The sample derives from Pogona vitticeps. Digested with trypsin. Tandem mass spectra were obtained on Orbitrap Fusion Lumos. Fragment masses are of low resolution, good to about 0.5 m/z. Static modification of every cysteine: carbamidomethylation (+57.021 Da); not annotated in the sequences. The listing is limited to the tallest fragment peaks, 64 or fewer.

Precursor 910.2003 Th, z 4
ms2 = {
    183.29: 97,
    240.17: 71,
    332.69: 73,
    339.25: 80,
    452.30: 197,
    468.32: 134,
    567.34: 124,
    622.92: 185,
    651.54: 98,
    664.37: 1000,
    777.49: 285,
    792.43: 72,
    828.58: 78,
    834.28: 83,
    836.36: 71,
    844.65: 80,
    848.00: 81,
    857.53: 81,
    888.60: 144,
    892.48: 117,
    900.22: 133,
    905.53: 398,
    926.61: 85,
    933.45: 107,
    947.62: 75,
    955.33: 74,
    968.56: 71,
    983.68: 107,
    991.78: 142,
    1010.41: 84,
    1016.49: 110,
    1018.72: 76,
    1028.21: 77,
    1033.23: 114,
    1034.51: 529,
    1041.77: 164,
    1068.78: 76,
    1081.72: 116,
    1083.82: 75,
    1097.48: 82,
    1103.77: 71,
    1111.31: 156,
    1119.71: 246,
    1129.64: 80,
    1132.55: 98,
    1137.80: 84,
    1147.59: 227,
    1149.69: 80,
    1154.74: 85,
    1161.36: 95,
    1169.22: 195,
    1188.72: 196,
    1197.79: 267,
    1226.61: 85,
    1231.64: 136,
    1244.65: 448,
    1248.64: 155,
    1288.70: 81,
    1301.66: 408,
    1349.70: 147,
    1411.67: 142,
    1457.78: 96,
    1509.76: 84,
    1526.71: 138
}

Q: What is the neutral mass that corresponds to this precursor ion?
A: 3636.772 Da, which is the difference m/z − 1.00728 multiplied by 4.

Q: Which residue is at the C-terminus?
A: That is arginine (R).

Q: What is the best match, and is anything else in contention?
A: QVQEVCNKYVYDKCPAVVGVGPIEQLPDYNR (high)

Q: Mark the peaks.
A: 332.69 y5++ | 339.25 b3-NH3+ | 452.30 y3+ | 468.32 b4-NH3+ | 567.34 y4+ or b5-NH3+ | 622.92 y10++ | 651.54 y11++ | 664.37 y5+ | 777.49 y6+ | 828.58 y15++ | 905.53 y7+ | 947.62 b15-H2O++ | 968.56 b8-H2O+ | 1016.49 y8-H2O+ | 1034.51 y8+ | 1041.77 b17++ | 1119.71 b19++ | 1129.64 y9-H2O+ | 1132.55 b9-NH3+ | 1137.80 y29+++ | 1147.59 y9+ | 1149.69 b9+ | 1169.22 b20++ | 1188.72 b21-H2O++ | 1197.79 b21++ | 1226.61 y10-H2O+ | 1231.64 b10-NH3+ | 1244.65 y10+ | 1248.64 b10+ | 1301.66 y11+ | 1411.67 b11+ | 1457.78 y13+ | 1509.76 b12-NH3+ | 1526.71 b12+